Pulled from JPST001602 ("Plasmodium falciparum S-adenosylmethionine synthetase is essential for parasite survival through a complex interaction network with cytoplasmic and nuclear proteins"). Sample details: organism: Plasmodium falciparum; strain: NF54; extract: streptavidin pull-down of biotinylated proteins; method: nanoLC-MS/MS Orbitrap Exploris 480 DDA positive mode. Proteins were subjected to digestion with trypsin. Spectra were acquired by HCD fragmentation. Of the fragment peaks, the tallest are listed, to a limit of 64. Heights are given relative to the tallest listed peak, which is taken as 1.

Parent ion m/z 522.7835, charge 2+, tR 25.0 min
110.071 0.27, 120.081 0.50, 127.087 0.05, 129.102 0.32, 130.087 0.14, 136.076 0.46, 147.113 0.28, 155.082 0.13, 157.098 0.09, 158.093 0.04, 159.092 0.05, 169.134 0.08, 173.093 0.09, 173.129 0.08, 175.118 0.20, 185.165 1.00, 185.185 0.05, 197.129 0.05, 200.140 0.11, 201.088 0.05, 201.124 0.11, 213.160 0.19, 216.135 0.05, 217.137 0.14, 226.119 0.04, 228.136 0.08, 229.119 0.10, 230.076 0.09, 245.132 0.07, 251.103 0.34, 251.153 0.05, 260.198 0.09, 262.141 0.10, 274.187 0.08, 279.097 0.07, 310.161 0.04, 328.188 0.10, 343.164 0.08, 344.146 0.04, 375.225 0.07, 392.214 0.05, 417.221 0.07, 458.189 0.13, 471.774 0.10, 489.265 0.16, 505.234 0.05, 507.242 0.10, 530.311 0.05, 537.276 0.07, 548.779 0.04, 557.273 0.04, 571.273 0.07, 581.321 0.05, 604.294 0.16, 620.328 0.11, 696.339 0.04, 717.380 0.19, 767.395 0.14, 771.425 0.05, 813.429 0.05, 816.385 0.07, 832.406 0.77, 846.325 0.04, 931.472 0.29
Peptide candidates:
1) IVDIDNIDK, probability 99%
Mods: none
Precursor error: +2.4 ppm
Cleavages seen: 8 of 8
Order not fixed by the main ion series: none
Matched peaks:
ion	m/z
y1-H2O	129.102
y1-NH3	130.087
y1	147.113
a2	185.165
b2	213.160
y2	262.141
b3	328.188
internal-IDN	343.164
internal-DID	344.146
y3	375.225
internal-DIDN	458.189
y4	489.265
y5	604.294
y6	717.380
y7	832.406
y8	931.472